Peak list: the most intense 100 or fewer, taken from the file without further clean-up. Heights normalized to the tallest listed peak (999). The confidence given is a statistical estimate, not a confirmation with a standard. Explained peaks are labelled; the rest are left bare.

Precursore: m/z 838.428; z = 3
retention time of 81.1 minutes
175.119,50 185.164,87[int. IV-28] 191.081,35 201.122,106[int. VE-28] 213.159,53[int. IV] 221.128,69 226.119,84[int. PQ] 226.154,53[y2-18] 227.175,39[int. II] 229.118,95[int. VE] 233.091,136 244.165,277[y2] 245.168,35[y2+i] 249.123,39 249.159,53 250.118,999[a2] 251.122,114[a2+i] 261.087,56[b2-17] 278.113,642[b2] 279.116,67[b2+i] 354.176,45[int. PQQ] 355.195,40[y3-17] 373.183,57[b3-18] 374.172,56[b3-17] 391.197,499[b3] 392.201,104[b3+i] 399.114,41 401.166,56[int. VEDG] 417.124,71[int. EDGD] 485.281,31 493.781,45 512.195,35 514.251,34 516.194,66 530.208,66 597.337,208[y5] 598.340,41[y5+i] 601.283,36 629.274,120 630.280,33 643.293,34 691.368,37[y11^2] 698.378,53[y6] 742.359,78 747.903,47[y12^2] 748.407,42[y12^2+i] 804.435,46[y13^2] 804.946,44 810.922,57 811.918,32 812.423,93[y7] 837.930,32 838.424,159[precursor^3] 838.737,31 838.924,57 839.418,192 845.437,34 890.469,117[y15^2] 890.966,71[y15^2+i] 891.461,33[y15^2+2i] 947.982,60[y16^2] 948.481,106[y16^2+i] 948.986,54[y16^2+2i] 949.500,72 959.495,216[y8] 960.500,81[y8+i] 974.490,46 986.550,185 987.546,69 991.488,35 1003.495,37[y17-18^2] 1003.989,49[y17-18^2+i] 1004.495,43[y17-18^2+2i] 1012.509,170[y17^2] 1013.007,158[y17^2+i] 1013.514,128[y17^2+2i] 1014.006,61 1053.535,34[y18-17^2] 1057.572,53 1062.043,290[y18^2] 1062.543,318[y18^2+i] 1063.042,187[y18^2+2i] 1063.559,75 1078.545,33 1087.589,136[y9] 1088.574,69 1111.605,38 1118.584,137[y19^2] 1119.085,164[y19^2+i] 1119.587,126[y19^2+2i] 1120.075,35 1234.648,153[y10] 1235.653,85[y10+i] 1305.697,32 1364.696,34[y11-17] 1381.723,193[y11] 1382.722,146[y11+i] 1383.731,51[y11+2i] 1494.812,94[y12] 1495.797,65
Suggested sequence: NYIVEDGDIIFFKFNTPQQPK
Est. probability: 99%
Modifications: none; Formula: C118H173N27O34; Share of listed intensity explained: 77%; Bond coverage: 15 of 20; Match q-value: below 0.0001; From protein: Obg-like ATPase 1 (OLA1, Q9NTK5); Order taken from the database: N1-Y2, G7-D8, P17-Q19, P20-K21

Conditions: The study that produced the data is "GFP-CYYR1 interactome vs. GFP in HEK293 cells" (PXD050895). Organism of origin: Homo sapiens. Experimental condition: strain: HEK293; material: cell lysate; extract: GFP-Trap affinity pull-down. Enzyme used for proteolysis: trypsin. Acquired on Q Exactive HF-X with HCD.